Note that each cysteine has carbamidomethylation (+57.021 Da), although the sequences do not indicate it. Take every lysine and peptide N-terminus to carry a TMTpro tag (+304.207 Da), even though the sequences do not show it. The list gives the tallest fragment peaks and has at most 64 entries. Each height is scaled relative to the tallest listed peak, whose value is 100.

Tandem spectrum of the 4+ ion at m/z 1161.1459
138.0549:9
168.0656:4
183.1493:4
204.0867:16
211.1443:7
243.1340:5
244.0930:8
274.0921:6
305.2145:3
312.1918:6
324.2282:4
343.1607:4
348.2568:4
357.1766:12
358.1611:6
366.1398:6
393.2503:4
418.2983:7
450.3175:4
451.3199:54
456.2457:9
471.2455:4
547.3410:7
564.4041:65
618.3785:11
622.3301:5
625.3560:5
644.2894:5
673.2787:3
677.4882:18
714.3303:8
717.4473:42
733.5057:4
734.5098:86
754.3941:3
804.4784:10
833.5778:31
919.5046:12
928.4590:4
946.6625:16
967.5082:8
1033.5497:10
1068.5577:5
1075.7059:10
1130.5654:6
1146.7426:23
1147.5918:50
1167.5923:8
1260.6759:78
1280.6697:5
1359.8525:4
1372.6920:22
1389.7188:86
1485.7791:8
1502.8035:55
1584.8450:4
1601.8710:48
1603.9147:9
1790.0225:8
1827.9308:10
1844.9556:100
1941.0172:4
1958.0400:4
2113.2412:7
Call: LEAVSDNNLELVNEILEDITPLISVDENVAELVGILK (99%)
Formula: C194[13C]14H348N44[15N]4O69
Theoretical neutral mass: 4640.5549 Da
Matched intensity: 90%
Source protein: Protein associated with LIN7 2, MAGUK p55 family member (Pals2, B5DFE0)
Taxon: Rattus norvegicus
Neutral mass: 4640.554 Da
Residues whose order the peaks leave open: N13-E14, L16-T20, P21-I23, S24-V25, D26-E27, N28-V29
Fragment annotation: b14 (1844.9556), b10 (1389.7188), y4 (734.5098), b9 (1260.6759), y2 (564.4041), b11 (1502.8035), y1 (451.3199), b8 (1147.5918), b12 (1601.8710), b4 (717.4473), y5 (833.5778), y8 (1146.7426), b10-NH3 (1372.6920), y3 (677.4882), y6 (946.6625), int NLE (357.1766), b6 (919.5046), b3 (618.3785), b14-NH3 (1827.9308), y7 (1075.7059), b7 (1033.5497), b5 (804.4784), y12 (1603.9147), int ELVN (456.2457), b11-NH3 (1485.7791), int NE (244.0930), y14 (1790.0225), int PL (211.1443), y17 (2113.2412), b1 (418.2983), b2 (547.3410), int LED (358.1611), b8-NH3 (1130.5654), int ITP (312.1918), int LE (243.1340), int PLISVD (625.3560), b15-NH3 (1941.0172), b15 (1958.0400), int PLI (324.2282), b12-NH3 (1584.8450), int ILED (471.2455), int PL-CO (183.1493), y10 (1359.8525), int VNE (343.1607), whole tag (305.2145)

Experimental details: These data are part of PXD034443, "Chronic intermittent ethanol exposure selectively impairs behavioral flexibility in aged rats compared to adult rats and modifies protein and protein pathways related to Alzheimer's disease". Sample: Rattus norvegicus. Sample conditions: material: hippocampus; time: aged (70 weeks old at start); tmt mix: ethanol gavage and water gavage rats; fraction: 4. The proteins had been digested by trypsin. Instrument used: Q Exactive HF.